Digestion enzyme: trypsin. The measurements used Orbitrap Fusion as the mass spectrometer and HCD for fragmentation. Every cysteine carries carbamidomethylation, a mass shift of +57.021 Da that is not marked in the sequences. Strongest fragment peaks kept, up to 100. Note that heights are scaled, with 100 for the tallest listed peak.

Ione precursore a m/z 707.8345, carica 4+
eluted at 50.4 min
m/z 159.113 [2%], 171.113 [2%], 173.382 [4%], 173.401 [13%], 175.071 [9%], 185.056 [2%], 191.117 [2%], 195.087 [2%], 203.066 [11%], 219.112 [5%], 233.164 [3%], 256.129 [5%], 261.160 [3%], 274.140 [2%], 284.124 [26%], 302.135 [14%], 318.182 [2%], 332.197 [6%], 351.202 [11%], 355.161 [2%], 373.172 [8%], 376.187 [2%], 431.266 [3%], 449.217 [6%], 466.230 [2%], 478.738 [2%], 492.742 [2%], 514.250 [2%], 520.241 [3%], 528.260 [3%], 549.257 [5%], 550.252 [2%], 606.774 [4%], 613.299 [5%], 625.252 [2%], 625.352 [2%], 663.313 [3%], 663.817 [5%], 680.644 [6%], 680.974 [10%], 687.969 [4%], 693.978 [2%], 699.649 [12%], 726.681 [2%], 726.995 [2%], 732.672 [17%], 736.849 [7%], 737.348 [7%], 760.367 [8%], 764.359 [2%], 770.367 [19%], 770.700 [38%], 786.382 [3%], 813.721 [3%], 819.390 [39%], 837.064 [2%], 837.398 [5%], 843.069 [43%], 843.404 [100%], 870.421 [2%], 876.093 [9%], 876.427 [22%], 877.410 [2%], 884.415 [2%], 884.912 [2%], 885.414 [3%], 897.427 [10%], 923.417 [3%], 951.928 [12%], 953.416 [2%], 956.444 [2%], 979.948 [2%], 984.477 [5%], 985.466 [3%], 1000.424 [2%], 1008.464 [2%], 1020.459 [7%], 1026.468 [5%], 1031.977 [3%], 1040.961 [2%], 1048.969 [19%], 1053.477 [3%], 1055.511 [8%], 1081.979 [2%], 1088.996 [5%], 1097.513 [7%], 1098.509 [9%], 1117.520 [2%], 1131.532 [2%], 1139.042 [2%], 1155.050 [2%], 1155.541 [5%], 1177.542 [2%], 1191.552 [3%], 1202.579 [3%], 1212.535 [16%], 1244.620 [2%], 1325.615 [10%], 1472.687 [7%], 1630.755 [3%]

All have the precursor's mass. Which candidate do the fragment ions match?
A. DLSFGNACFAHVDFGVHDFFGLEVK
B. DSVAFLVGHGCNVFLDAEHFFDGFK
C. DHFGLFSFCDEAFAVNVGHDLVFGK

DSVAFLVGHGCNVFLDAEHFFDGFK, listed as B.

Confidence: 0.99
Assignments: 351.202 -> y3+, 466.230 -> y4+, 613.299 -> y5+, 760.367 -> y6+, 897.427 -> y7+, 449.217 -> y7++, 1026.468 -> y8+, 1097.513 -> y9+, 549.257 -> y9++, 1212.535 -> y10+, 606.774 -> y10++, 1325.615 -> y11+, 663.313 -> y11++, 1472.687 -> y12+, 736.849 -> y12++, 786.382 -> y13++, 843.404 -> y14++, 923.417 -> y15++, 951.928 -> y16++, 1020.459 -> y17++, 680.644 -> y17+++, 1048.969 -> y18++, 699.649 -> y18+++, 1098.509 -> y19++, 732.672 -> y19+++, 1155.050 -> y20++, 770.367 -> y20+++, 819.390 -> y21+++, 843.069 -> y22+++, 876.093 -> y23+++, 203.066 -> b2+, 302.135 -> b3+, 373.172 -> b4+, 520.241 -> b5+, 1008.464 -> y8-H2O+, 185.056 -> b2-H2O+, 284.124 -> b3-H2O+, 355.161 -> b4-H2O+, 175.071 -> a2+, 274.140 -> a3+, 171.113 -> int(VA), 191.117 -> int(AF-CO), 195.087 -> int(GH), 219.112 -> int(AF), 233.164 -> int(FL-CO), 261.160 -> int(FL), 318.182 -> int(VAF), 332.197 -> int(AFL), 376.187 -> int(FLD), 431.266 -> int(VAFL), 680.974 -> y17+++ M+1, 737.348 -> y12++ M+1, 770.700 -> y20+++ M+1, 876.427 -> y23+++ M+1